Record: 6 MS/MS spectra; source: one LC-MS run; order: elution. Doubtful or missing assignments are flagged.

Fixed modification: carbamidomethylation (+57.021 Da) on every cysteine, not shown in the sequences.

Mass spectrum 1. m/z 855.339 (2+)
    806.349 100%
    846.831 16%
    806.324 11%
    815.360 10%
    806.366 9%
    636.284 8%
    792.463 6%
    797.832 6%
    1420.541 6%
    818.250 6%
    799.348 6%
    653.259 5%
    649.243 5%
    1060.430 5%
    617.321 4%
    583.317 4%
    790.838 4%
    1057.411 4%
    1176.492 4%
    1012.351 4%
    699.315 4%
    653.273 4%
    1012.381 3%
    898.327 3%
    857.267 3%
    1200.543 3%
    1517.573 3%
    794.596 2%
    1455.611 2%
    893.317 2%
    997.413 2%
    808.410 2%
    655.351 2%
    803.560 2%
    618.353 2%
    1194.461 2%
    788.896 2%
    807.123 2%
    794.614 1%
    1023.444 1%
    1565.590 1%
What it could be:
1. RHDEDEDDS(+79.97)LKDR - 90%
Peak identities:
    806.349 100% <prec-H3PO4^2>
    846.831 16% <prec-NH3^2>
    806.324 11% <unknown>
    815.360 10% <unknown>
    806.366 9% <unknown>
    636.284 8% <unknown>
    792.463 6% <unknown>
    797.832 6% <unknown>
    1420.541 6% <b11>
    818.250 6% <unknown>
    799.348 6% <unknown>
    653.259 5% <b5>
    649.243 5% <unknown>
    1060.430 5% <unknown>
    617.321 4% <unknown>
    583.317 4% <unknown>
    790.838 4% <unknown>
    1057.411 4% <y8>
    1176.492 4% <unknown>
    1012.351 4% <b8>
    699.315 4% <unknown>
    653.273 4% <unknown>
    1012.381 3% <unknown>
    898.327 3% <unknown>
    857.267 3% <unknown>
    1200.543 3% <unknown>
    1517.573 3% <b12-H2O>
    794.596 2% <unknown>
    1455.611 2% <y12-H3PO4>
    893.317 2% <unknown>
    997.413 2% <unknown>
    808.410 2% <unknown>
    655.351 2% <unknown>
    803.560 2% <unknown>
    618.353 2% <unknown>
    1194.461 2% <b10-H3PO4>
    788.896 2% <unknown>
    807.123 2% <unknown>
    794.614 1% <unknown>
    1023.444 1% <unknown>
    1565.590 1% <unknown>

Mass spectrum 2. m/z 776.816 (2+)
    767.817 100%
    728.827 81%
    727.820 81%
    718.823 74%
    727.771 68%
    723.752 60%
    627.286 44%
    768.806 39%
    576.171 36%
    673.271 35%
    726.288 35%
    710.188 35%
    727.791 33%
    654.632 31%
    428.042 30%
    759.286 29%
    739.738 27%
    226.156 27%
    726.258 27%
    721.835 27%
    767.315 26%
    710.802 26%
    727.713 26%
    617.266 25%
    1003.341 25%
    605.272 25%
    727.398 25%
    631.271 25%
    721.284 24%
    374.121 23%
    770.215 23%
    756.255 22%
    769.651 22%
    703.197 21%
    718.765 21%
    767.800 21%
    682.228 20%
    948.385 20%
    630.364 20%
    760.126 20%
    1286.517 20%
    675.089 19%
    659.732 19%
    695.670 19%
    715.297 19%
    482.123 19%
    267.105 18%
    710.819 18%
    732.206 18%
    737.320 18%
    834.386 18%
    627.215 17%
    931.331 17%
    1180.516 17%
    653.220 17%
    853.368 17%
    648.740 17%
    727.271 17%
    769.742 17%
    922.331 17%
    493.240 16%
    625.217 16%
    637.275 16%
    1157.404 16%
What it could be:
1. EHLNQGSS(+79.97)QETDK - 20%
2. EHLNQGSSQET(+79.97)DK - 20%
3. EHLNQGS(+79.97)SQETDK - 20%
4. other - 40%
The fragments leave the site open.
Peak identities, taking the likeliest candidate:
    767.817 100% <prec-H2O^2>
    728.827 81% <unknown>
    727.820 81% <prec-H3PO4^2>
    718.823 74% <unknown>
    727.771 68% <unknown>
    723.752 60% <unknown>
    627.286 44% <unknown>
    768.806 39% <unknown>
    576.171 36% <unknown>
    673.271 35% <unknown>
    726.288 35% <unknown>
    710.188 35% <unknown>
    727.791 33% <unknown>
    654.632 31% <unknown>
    428.042 30% <unknown>
    759.286 29% <unknown>
    739.738 27% <unknown>
    226.156 27% <unknown>
    726.258 27% <unknown>
    721.835 27% <unknown>
    767.315 26% <unknown>
    710.802 26% <unknown>
    727.713 26% <unknown>
    617.266 25% <unknown>
    1003.341 25% <unknown>
    605.272 25% <b5-NH3>
    727.398 25% <unknown>
    631.271 25% <unknown>
    721.284 24% <unknown>
    374.121 23% <unknown>
    770.215 23% <unknown>
    756.255 22% <unknown>
    769.651 22% <unknown>
    703.197 21% <unknown>
    718.765 21% <unknown>
    767.800 21% <unknown>
    682.228 20% <unknown>
    948.385 20% <unknown>
    630.364 20% <unknown>
    760.126 20% <unknown>
    1286.517 20% <y11>
    675.089 19% <unknown>
    659.732 19% <unknown>
    695.670 19% <unknown>
    715.297 19% <unknown>
    482.123 19% <unknown>
    267.105 18% <b2>
    710.819 18% <unknown>
    732.206 18% <unknown>
    737.320 18% <unknown>
    834.386 18% <unknown>
    627.215 17% <unknown>
    931.331 17% <y8>
    1180.516 17% <unknown>
    653.220 17% <unknown>
    853.368 17% <unknown>
    648.740 17% <unknown>
    727.271 17% <unknown>
    769.742 17% <unknown>
    922.331 17% <unknown>
    493.240 16% <unknown>
    625.217 16% <unknown>
    637.275 16% <unknown>
    1157.404 16% <unknown>

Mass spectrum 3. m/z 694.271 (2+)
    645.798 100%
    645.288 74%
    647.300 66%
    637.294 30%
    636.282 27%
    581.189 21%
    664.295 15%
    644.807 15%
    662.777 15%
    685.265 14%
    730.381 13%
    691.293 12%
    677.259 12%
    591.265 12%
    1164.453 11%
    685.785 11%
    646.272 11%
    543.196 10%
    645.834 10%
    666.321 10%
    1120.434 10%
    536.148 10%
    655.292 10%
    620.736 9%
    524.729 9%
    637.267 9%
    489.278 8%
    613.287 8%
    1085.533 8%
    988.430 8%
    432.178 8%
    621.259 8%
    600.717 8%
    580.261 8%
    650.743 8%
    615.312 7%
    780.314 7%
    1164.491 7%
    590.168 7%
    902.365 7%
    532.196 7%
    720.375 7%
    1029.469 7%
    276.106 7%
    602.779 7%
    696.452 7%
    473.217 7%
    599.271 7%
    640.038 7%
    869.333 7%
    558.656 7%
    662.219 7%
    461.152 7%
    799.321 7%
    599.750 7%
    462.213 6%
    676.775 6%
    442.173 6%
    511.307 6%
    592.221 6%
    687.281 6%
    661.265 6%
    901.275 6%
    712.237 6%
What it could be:
1. S(+79.97)HSM(+15.99)ETMVGGQK - 50%
2. SHS(+79.97)M(+15.99)ETMVGGQK - 5%
3. other - 45%
The fragments leave the site open.
Peak identities, taking the likeliest candidate:
    645.798 100% <unknown>
    645.288 74% <prec-H3PO4^2>
    647.300 66% <unknown>
    637.294 30% <unknown>
    636.282 27% <unknown>
    581.189 21% <unknown>
    664.295 15% <unknown>
    644.807 15% <unknown>
    662.777 15% <unknown>
    685.265 14% <prec-H2O^2>
    730.381 13% <unknown>
    691.293 12% <unknown>
    677.259 12% <unknown>
    591.265 12% <unknown>
    1164.453 11% <unknown>
    685.785 11% <unknown>
    646.272 11% <unknown>
    543.196 10% <unknown>
    645.834 10% <unknown>
    666.321 10% <unknown>
    1120.434 10% <unknown>
    536.148 10% <unknown>
    655.292 10% <unknown>
    620.736 9% <unknown>
    524.729 9% <unknown>
    637.267 9% <unknown>
    489.278 8% <unknown>
    613.287 8% <unknown>
    1085.533 8% <unknown>
    988.430 8% <unknown>
    432.178 8% <unknown>
    621.259 8% <unknown>
    600.717 8% <unknown>
    580.261 8% <unknown>
    650.743 8% <unknown>
    615.312 7% <unknown>
    780.314 7% <unknown>
    1164.491 7% <unknown>
    590.168 7% <unknown>
    902.365 7% <unknown>
    532.196 7% <unknown>
    720.375 7% <y7>
    1029.469 7% <unknown>
    276.106 7% <unknown>
    602.779 7% <unknown>
    696.452 7% <unknown>
    473.217 7% <unknown>
    599.271 7% <unknown>
    640.038 7% <unknown>
    869.333 7% <unknown>
    558.656 7% <unknown>
    662.219 7% <unknown>
    461.152 7% <unknown>
    799.321 7% <unknown>
    599.750 7% <unknown>
    462.213 6% <unknown>
    676.775 6% <unknown>
    442.173 6% <unknown>
    511.307 6% <unknown>
    592.221 6% <unknown>
    687.281 6% <unknown>
    661.265 6% <unknown>
    901.275 6% <unknown>
    712.237 6% <unknown>

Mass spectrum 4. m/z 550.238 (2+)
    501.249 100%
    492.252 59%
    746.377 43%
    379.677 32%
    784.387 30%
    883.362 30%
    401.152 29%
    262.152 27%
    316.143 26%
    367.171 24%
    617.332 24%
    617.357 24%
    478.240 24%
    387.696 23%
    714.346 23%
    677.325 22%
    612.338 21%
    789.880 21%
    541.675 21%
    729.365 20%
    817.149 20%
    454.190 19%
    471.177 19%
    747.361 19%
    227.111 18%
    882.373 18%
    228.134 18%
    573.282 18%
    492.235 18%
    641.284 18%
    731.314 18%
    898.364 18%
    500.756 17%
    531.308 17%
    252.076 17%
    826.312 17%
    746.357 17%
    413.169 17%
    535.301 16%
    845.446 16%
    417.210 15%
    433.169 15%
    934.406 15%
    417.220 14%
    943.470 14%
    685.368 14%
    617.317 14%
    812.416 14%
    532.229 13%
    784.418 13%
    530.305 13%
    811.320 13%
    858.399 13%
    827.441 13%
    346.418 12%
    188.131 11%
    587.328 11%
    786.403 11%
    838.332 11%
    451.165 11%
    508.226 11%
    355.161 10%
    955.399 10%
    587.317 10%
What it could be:
1. S(+79.97)SVESLQNR - 65%
2. SS(+79.97)VESLQNR - 35%
The fragments leave the site open.
Peak identities, taking the likeliest candidate:
    501.249 100% <prec-H3PO4^2>
    492.252 59% <unknown>
    746.377 43% <y6>
    379.677 32% <unknown>
    784.387 30% <unknown>
    883.362 30% <unknown>
    401.152 29% <unknown>
    262.152 27% <unknown>
    316.143 26% <unknown>
    367.171 24% <unknown>
    617.332 24% <y5>
    617.357 24% <unknown>
    478.240 24% <unknown>
    387.696 23% <unknown>
    714.346 23% <unknown>
    677.325 22% <unknown>
    612.338 21% <unknown>
    789.880 21% <unknown>
    541.675 21% <unknown>
    729.365 20% <unknown>
    817.149 20% <unknown>
    454.190 19% <unknown>
    471.177 19% <unknown>
    747.361 19% <unknown>
    227.111 18% <unknown>
    882.373 18% <unknown>
    228.134 18% <unknown>
    573.282 18% <unknown>
    492.235 18% <unknown>
    641.284 18% <unknown>
    731.314 18% <unknown>
    898.364 18% <unknown>
    500.756 17% <unknown>
    531.308 17% <unknown>
    252.076 17% <unknown>
    826.312 17% <unknown>
    746.357 17% <unknown>
    413.169 17% <unknown>
    535.301 16% <unknown>
    845.446 16% <y7>
    417.210 15% <unknown>
    433.169 15% <unknown>
    934.406 15% <unknown>
    417.220 14% <y3>
    943.470 14% <unknown>
    685.368 14% <unknown>
    617.317 14% <unknown>
    812.416 14% <unknown>
    532.229 13% <unknown>
    784.418 13% <unknown>
    530.305 13% <y4>
    811.320 13% <b7>
    858.399 13% <unknown>
    827.441 13% <y7-H2O>
    346.418 12% <unknown>
    188.131 11% <unknown>
    587.328 11% <unknown>
    786.403 11% <unknown>
    838.332 11% <unknown>
    451.165 11% <unknown>
    508.226 11% <unknown>
    355.161 10% <unknown>
    955.399 10% <unknown>
    587.317 10% <unknown>

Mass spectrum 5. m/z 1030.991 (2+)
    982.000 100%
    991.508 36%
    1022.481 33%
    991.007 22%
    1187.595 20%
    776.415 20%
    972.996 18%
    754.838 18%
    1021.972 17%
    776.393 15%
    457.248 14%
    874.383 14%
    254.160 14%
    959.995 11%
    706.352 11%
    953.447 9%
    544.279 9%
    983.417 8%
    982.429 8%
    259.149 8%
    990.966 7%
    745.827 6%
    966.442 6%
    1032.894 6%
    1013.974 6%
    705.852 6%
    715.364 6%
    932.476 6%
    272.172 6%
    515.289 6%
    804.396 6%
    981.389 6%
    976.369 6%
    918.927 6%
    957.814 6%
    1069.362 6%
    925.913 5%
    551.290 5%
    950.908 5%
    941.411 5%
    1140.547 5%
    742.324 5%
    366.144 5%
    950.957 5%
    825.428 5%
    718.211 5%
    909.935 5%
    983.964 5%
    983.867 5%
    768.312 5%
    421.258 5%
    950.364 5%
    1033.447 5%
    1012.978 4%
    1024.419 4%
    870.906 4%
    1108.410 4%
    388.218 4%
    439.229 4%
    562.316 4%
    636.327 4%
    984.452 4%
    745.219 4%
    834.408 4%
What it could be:
1. RPPGPTTS(+79.97)PASTSLSSPGQR - 75%
2. RPPGPT(+79.97)TSPASTSLSSPGQR - 5%
3. other - 20%
The fragments leave the site open.
Peak identities, taking the likeliest candidate:
    982.000 100% <prec-H3PO4^2>
    991.508 36% <unknown>
    1022.481 33% <prec-NH3^2>
    991.007 22% <unknown>
    1187.595 20% <y12>
    776.415 20% <unknown>
    972.996 18% <unknown>
    754.838 18% <unknown>
    1021.972 17% <prec-H2O^2>
    776.393 15% <b8-H3PO4>
    457.248 14% <y4>
    874.383 14% <b8>
    254.160 14% <b2>
    959.995 11% <unknown>
    706.352 11% <unknown>
    953.447 9% <unknown>
    544.279 9% <y5>
    983.417 8% <unknown>
    982.429 8% <unknown>
    259.149 8% <unknown>
    990.966 7% <unknown>
    745.827 6% <unknown>
    966.442 6% <unknown>
    1032.894 6% <unknown>
    1013.974 6% <unknown>
    705.852 6% <unknown>
    715.364 6% <unknown>
    932.476 6% <y9>
    272.172 6% <unknown>
    515.289 6% <unknown>
    804.396 6% <unknown>
    981.389 6% <unknown>
    976.369 6% <unknown>
    918.927 6% <unknown>
    957.814 6% <unknown>
    1069.362 6% <unknown>
    925.913 5% <unknown>
    551.290 5% <unknown>
    950.908 5% <unknown>
    941.411 5% <unknown>
    1140.547 5% <unknown>
    742.324 5% <unknown>
    366.144 5% <unknown>
    950.957 5% <unknown>
    825.428 5% <unknown>
    718.211 5% <unknown>
    909.935 5% <unknown>
    983.964 5% <unknown>
    983.867 5% <unknown>
    768.312 5% <unknown>
    421.258 5% <unknown>
    950.364 5% <unknown>
    1033.447 5% <unknown>
    1012.978 4% <unknown>
    1024.419 4% <unknown>
    870.906 4% <b18-H2O^2>
    1108.410 4% <unknown>
    388.218 4% <unknown>
    439.229 4% <unknown>
    562.316 4% <unknown>
    636.327 4% <unknown>
    984.452 4% <unknown>
    745.219 4% <unknown>
    834.408 4% <unknown>

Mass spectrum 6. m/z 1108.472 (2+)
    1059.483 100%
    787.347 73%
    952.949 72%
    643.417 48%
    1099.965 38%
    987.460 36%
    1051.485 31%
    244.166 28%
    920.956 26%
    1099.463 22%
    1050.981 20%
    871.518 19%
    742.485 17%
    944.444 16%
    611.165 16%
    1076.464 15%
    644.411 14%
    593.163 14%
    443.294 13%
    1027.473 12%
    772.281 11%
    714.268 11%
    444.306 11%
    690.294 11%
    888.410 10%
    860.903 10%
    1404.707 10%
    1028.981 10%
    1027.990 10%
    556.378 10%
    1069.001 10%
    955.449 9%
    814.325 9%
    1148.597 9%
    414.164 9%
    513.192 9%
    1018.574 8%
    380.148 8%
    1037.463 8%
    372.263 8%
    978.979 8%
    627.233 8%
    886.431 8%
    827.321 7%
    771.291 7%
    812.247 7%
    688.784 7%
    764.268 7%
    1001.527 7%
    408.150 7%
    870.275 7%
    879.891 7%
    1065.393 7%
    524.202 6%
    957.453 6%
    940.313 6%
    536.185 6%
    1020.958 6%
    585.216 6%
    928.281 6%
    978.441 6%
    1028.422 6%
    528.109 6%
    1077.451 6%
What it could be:
1. SGS(+79.97)PSDNSGAEEM(+15.99)EVSLAKPK - 85%
2. S(+79.97)GSPSDNSGAEEM(+15.99)EVSLAKPK - 15%
The fragments leave the site open.
Peak identities, taking the likeliest candidate:
    1059.483 100% <prec-H3PO4^2>
    787.347 73% <unknown>
    952.949 72% <y18^2>
    643.417 48% <y6>
    1099.965 38% <prec-NH3^2>
    987.460 36% <y19-H3PO4^2>
    1051.485 31% <unknown>
    244.166 28% <y2>
    920.956 26% <y18-CH4SO^2>
    1099.463 22% <prec-H2O^2>
    1050.981 20% <unknown>
    871.518 19% <y8>
    742.485 17% <y7>
    944.444 16% <y18-NH3^2>
    611.165 16% <b6>
    1076.464 15% <unknown>
    644.411 14% <unknown>
    593.163 14% <b6-H2O>
    443.294 13% <y4>
    1027.473 12% <unknown>
    772.281 11% <unknown>
    714.268 11% <b8-H3PO4>
    444.306 11% <unknown>
    690.294 11% <unknown>
    888.410 10% <unknown>
    860.903 10% <y16^2>
    1404.707 10% <y13>
    1028.981 10% <unknown>
    1027.990 10% <unknown>
    556.378 10% <y5>
    1069.001 10% <unknown>
    955.449 9% <unknown>
    814.325 9% <unknown>
    1148.597 9% <unknown>
    414.164 9% <int. PSDN>
    513.192 9% <b6-H3PO4>
    1018.574 8% <y9>
    380.148 8% <unknown>
    1037.463 8% <unknown>
    372.263 8% <y3>
    978.979 8% <unknown>
    627.233 8% <b7-H3PO4>
    886.431 8% <unknown>
    827.321 7% <unknown>
    771.291 7% <b9-H3PO4>
    812.247 7% <b8>
    688.784 7% <unknown>
    764.268 7% <unknown>
    1001.527 7% <y9-NH3>
    408.150 7% <unknown>
    870.275 7% <unknown>
    879.891 7% <unknown>
    1065.393 7% <unknown>
    524.202 6% <unknown>
    957.453 6% <unknown>
    940.313 6% <b10>
    536.185 6% <unknown>
    1020.958 6% <unknown>
    585.216 6% <unknown>
    928.281 6% <unknown>
    978.441 6% <unknown>
    1028.422 6% <unknown>
    528.109 6% <unknown>
    1077.451 6% <unknown>

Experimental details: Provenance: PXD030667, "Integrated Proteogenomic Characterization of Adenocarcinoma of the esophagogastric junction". The analysed material came from Homo sapiens. Protein cleavage by trypsin. The experiment used autoflex as its mass spectrometer.